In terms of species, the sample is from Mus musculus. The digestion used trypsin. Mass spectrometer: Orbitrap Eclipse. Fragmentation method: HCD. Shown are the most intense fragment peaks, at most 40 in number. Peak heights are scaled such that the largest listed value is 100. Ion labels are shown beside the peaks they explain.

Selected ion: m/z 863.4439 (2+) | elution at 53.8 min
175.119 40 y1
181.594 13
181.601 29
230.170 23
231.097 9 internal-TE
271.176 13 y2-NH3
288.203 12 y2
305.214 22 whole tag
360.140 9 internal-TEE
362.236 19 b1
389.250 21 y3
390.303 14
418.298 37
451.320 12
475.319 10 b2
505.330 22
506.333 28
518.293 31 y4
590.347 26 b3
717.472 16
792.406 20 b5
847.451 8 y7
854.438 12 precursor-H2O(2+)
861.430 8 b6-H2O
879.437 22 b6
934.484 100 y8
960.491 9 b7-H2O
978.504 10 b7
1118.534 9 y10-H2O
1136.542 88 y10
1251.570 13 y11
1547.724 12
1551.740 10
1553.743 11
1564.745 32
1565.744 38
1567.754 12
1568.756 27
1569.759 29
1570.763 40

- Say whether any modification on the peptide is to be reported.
  Yes - a TMTpro tag on the N-terminus and deamidation on N3.

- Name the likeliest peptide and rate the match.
  (+304.21)-GLN(+0.98)SDSVTEETLR [confident, 99%]

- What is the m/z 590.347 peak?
  m/z 590.347 corresponds to b3, i.e. the first 3 residues (GLN), charge 1+.

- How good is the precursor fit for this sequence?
  Compared with the calculated m/z (863.4449), the error amounts to -1.2 ppm.

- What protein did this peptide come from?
  Carbamoyl-phosphate synthase [ammonia], mitochondrial (Cps1, Q8C196), residues 893 to 905.